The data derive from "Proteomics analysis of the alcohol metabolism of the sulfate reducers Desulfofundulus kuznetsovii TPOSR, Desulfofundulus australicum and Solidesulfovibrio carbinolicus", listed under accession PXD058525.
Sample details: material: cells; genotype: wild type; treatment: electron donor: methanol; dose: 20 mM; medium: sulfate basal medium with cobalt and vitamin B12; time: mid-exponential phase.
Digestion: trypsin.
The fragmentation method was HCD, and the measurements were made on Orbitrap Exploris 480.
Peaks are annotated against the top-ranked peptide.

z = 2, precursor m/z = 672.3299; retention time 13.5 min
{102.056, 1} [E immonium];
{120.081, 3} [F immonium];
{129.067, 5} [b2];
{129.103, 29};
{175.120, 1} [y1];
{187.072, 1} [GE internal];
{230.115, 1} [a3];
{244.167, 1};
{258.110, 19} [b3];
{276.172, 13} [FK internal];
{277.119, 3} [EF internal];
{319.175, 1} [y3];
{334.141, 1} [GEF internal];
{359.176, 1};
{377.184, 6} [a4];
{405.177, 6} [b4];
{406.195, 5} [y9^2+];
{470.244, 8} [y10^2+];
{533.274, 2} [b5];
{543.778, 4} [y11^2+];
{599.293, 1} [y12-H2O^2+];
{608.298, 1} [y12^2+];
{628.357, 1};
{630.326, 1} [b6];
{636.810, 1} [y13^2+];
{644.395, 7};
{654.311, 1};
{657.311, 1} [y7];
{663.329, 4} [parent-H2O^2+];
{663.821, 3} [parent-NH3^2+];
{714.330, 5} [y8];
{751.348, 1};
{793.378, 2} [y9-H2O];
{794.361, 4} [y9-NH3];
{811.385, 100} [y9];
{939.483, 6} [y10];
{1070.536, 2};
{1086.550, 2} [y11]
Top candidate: AGEFKPGGGSHSGR, 0.99
Modifications: none; Theoretical neutral mass: 1342.6378 Da; Error: +5.5 ppm; Explained intensity: 83%; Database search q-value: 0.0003; Protein: Dissimilatory-type sulfite reductase subunit alpha (dsrA, A0A4P6I528); Stretches of unproven order: G8-H11, S12-G13